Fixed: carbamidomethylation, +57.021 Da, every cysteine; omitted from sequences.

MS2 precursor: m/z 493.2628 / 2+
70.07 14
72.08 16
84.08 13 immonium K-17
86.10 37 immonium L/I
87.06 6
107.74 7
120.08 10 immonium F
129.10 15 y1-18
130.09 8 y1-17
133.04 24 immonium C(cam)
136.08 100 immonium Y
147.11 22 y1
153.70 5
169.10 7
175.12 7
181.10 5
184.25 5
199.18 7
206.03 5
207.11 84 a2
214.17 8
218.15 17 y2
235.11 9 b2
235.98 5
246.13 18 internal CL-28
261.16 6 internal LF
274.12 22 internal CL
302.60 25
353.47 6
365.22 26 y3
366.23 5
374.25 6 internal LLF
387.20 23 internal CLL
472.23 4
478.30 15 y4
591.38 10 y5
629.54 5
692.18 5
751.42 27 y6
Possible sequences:
1) AYCLLFAK (0.99)
Molecular formula: C47H72N10O11S; Calculated mass: 984.5103 Da; Backbone bonds with an ion: 6 of 7; Protein: Peroxisomal hydratase-dehydrogenase-epimerase (ASPBRDRAFT_36029, A0A1L9UYQ0); Protein positions: 328-335; Species: Aspergillus brasiliensis; Observed mass: 984.511 Da; Order not shown by the fragments: A1-Y2

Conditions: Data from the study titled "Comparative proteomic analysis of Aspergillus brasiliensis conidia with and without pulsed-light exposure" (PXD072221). The sample was sourced from Aspergillus brasiliensis CBS 101740. Sample conditions: strain: CBS 101740; material: conidia; treatment: untreated control; dose: 0 J/cm2. Proteolysis was carried out with trypsin. The instrument used was Q Exactive HF.